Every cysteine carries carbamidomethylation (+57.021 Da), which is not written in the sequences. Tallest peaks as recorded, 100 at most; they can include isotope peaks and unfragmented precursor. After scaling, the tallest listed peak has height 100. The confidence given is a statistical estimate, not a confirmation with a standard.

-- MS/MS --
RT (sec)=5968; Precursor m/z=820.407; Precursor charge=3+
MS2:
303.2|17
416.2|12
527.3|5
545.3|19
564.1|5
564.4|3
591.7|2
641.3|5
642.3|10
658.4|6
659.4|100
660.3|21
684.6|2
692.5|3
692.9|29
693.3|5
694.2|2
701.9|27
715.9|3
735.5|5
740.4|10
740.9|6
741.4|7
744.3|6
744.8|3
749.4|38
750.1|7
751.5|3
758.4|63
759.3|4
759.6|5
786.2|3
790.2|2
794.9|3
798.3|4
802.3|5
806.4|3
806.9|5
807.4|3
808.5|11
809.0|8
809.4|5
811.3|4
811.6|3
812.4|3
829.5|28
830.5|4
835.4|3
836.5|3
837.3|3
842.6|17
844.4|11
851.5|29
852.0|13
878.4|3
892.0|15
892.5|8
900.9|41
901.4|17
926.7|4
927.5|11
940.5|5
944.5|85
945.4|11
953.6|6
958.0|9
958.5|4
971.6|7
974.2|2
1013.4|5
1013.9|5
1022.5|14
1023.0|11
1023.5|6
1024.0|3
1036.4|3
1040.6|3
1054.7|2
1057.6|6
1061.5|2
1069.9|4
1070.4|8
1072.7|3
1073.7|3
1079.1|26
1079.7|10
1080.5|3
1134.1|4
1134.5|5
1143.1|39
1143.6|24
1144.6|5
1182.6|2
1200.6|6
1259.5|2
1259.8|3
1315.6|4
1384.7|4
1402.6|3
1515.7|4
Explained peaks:
y2 +QR 303.2
y3 +L 416.2
y4 +E 545.3
y5 +N 659.4
y6 +V 758.4
y7 +A 829.5
y8 +D 944.5
y9 +I 1057.6
b5 564.4
b8 +PYF 971.6
b9 +T 1072.7
b10 +Q 1200.6
b11 +D 1315.6
b11++ 658.4
b12 +S 1402.6
b12++ 701.9
b13 +I 1515.7
b15++ +DA 851.5
b16++ +V 900.9
b17++ +N 958.0
b18++ +E 1022.5
b19++ +L 1079.1
b20++ +Q 1143.1
y4-H2O 527.3
y5-H2O 641.3
y5-NH3 642.3
y6-H2O 740.4
y8-NH3 927.5
y9-NH3 1040.6
b7-H2O 806.4
b10-H2O 1182.6
b12-H2O 1384.7
b12-H2O++ 692.9
b13-H2O++ 749.4
b15-H2O++ 842.6
b16-H2O++ 892.0
y5 M+1 660.3
y6 M+1 759.3
y7 M+1 830.5
y8 M+1 945.4
Suggested sequence: EALLHPYFTQDSIDAVNELQR (99%)
PTMs: none
Calculated monoisotopic mass: 2458.2129 Da
Explained intensity: 71%
Bond coverage: 14 of 20
From protein: cyclin-dependent kinase (AB1Y20_009205, A0AB34K3X5)
Protein's organism: Prymnesium parvum
Observed mass: 2458.199 Da
Order not fixed by the main ion series: E1-H5, P6-F8

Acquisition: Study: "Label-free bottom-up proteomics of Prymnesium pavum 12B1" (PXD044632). organism=Prymnesium parvum. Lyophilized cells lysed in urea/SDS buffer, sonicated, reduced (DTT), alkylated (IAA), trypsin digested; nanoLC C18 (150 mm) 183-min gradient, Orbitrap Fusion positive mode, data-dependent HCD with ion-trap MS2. Sample details: strain: 12B1; material: lyophilized cell pellet; extract: tryptic peptides (urea/SDS lysate). Digestion enzyme: trypsin. For these measurements the instrument was Orbitrap Fusion and fragmentation was done by CID. Low-resolution MS/MS; allow 0.5 m/z on fragment masses.